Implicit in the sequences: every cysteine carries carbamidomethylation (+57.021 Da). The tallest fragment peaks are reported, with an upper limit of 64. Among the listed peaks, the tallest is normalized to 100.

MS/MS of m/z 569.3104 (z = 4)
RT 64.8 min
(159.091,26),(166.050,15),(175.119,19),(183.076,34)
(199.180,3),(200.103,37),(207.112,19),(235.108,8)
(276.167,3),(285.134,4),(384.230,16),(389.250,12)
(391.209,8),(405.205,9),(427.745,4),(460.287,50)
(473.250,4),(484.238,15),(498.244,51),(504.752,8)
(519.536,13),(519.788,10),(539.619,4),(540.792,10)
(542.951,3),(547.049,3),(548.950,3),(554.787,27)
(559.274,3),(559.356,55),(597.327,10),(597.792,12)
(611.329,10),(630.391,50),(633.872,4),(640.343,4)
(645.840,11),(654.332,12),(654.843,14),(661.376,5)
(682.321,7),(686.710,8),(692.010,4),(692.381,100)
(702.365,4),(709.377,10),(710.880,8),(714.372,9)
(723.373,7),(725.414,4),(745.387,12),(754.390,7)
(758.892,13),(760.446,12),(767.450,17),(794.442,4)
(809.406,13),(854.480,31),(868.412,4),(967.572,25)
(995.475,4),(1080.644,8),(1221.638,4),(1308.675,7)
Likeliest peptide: AQPIRW(diox)SHWILSHAVALTR - favoured, 80%; else another sequence or form - outside chance, 20%
Observed mass: 2273.212 Da
Interpreted peaks:
159.091 imm W
175.119 y1
183.076 b2-NH3
200.103 b2
276.167 y2
384.230 y7 2+
389.250 y3
427.745 y8 2+
460.287 y4
504.752 b8 2+
519.536 y17 4+
519.788 y17 4+ 13C
548.950 b13 3+
559.356 y5
597.792 b9 2+
630.391 y6
633.872 y11 2+
654.332 b10 2+
692.381 y17 3+
702.365 b11-NH3 2+
710.880 b11 2+
745.387 b12-H2O 2+
754.390 b12 2+
767.450 y7
809.406 int. PIRW(diox)SH
854.480 y8
967.572 y9
1080.644 y10

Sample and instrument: Sample species: Mus musculus. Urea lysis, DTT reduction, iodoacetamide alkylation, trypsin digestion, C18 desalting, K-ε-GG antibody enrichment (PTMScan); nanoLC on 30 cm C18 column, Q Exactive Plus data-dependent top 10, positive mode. Sample details: material: macrophages; treatment: lipopolysaccharide; extract: K-ε-GG ubiquitin remnant peptide enrichment. The sample was digested using trypsin. Fragmented using HCD.